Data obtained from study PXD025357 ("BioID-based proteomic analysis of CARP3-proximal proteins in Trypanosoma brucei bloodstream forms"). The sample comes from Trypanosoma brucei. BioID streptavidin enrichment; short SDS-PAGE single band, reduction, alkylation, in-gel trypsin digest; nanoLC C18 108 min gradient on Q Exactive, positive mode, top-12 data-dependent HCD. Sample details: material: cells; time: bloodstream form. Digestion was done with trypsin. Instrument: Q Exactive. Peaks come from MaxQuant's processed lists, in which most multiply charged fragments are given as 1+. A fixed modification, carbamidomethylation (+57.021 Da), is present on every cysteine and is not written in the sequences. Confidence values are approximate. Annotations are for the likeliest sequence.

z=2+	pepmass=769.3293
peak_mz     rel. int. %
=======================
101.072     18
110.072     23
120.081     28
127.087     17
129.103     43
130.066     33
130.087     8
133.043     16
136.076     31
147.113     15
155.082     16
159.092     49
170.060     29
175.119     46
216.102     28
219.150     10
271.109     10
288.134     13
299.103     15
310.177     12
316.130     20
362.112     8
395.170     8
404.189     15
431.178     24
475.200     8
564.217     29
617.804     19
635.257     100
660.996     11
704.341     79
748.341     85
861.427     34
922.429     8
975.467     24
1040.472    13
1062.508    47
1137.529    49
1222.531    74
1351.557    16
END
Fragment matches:
  175.119 y1
  404.189 y3
  564.217 y4
  635.257 y5
  748.341 y6
  861.427 y7
  975.467 y8
  1062.508 y9
  1222.531 y10
  316.130 b2
  288.134 a2
  362.112 int. CSN
  475.200 int. CSNL
  133.043 Imm-C(cam)
  159.092 Imm-W
Best hit: WECSNLIACNDR
Confidence: confident, 99%
Formula: C62H96N20O22S2 | Theoretical neutral mass: 1536.6449 Da | Precursor mass error: -0.6 ppm | Matched intensity: 50% | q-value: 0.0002 | From protein: Coronin (Tb08.28F14.610, Q57W63) | Protein positions: 54-65